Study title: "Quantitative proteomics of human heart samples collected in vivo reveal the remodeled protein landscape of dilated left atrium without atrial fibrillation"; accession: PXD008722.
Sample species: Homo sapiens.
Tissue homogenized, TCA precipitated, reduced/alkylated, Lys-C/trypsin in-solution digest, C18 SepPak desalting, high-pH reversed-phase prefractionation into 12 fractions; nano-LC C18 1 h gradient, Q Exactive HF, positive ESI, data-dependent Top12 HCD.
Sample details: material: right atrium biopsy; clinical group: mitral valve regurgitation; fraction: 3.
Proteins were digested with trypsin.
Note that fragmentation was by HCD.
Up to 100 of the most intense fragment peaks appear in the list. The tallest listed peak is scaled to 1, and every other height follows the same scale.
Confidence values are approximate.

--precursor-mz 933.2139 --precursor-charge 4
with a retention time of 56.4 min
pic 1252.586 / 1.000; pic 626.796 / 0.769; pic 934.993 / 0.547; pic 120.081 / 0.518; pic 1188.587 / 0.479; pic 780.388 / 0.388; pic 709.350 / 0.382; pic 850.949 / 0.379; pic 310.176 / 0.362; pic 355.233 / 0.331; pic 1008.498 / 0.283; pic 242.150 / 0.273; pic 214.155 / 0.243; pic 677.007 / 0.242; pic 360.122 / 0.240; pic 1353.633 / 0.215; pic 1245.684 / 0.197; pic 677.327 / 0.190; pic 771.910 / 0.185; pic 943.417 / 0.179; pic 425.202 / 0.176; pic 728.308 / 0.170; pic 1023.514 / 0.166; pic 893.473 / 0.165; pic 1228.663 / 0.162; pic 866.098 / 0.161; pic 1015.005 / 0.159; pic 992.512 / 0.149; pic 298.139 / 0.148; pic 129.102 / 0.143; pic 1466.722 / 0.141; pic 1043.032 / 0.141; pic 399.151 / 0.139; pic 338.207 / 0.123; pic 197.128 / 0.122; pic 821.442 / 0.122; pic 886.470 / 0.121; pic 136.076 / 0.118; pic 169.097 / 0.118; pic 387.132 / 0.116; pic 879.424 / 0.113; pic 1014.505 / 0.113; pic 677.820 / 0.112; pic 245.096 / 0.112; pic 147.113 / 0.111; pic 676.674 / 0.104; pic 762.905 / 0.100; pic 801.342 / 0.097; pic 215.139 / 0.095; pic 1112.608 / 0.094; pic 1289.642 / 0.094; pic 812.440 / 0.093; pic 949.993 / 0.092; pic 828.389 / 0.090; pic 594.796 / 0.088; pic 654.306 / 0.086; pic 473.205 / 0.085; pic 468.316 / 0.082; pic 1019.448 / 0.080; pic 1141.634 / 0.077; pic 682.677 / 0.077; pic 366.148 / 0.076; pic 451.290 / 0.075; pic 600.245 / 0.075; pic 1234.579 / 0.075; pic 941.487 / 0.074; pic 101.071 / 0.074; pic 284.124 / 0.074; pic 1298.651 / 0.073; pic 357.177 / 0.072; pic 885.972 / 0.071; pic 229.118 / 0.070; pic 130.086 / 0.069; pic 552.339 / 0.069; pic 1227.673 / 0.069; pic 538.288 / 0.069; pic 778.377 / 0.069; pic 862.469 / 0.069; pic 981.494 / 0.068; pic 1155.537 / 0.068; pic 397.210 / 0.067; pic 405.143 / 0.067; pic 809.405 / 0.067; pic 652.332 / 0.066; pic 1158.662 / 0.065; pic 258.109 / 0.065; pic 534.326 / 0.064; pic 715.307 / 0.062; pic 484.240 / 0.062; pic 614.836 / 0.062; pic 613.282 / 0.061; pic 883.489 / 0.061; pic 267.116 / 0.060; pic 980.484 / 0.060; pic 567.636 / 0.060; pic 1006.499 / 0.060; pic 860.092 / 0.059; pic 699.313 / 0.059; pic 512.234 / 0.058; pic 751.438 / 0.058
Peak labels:
- 147.113: y1
- 310.176: y2
- 425.202: y3
- 538.288: y4
- 652.332: y5
- 709.350: y6
- 780.388: y7
- 893.473: y8
- 1008.498: y9
- 1155.537: y10
- 1252.586: y11
- 626.796: y11 2+
- 1353.633: y12
- 677.327: y12 2+
- 1466.722: y13
- 242.150: b2
- 355.233: b3
- 468.316: b4
- 883.489: b8
- 1245.684: b11
- 771.910: b14 2+
- 821.442: b15 2+
- 885.972: b16 2+
- 949.993: b17 2+
- 1023.514: b18 2+
- 129.102: y1-H2O
- 130.086: y1-NH3
- 1188.587: y11-CH4SO
- 1234.579: y11-H2O
- 594.796: y11-CH4SO 2+
- 1289.642: y12-CH4SO
- 338.207: b3-NH3
- 451.290: b4-NH3
- 552.339: b5-NH3
- 751.438: b7-NH3
- 1141.634: b10-NH3
- 1227.673: b11-H2O
- 1228.663: b11-NH3
- 614.836: b11-NH3 2+
- 762.905: b14-H2O 2+
- 812.440: b15-H2O 2+
- 941.487: b17-NH3 2+
- 1014.505: b18-H2O 2+
- 1015.005: b18-NH3 2+
- 101.071: a1
- 214.155: a2
- 169.097: internal PA
- 197.128: internal LT-H2O
- 215.139: internal LT
- 229.118: internal EV
- 245.096: internal PM[+15.9949]
- 258.109: internal EQ
- 298.139: internal PAE
- 357.177: internal VEQ
- 360.122: internal PM[+15.9949]D
- 366.148: internal M[+15.9949]FA
- 387.132: internal EQM[+15.9949]-H2O
- 397.210: internal PAEV
- 405.143: internal EQM[+15.9949]
- 473.205: internal PM[+15.9949]DL
- 654.306: internal PAEVEQ
- 120.081: imm(F)
- 136.076: imm(Y)
- 886.470: b16 2+ isotope
Candidates:
1. QLLLTQADKFSPAEVEQM[+15.9949]FALTPM[+15.9949]DLAGNIDYK - 0.99
PTMs: oxidation on M18 and oxidation on M24 | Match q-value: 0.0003 | Species: Homo sapiens | Measured neutral mass: 3728.826 Da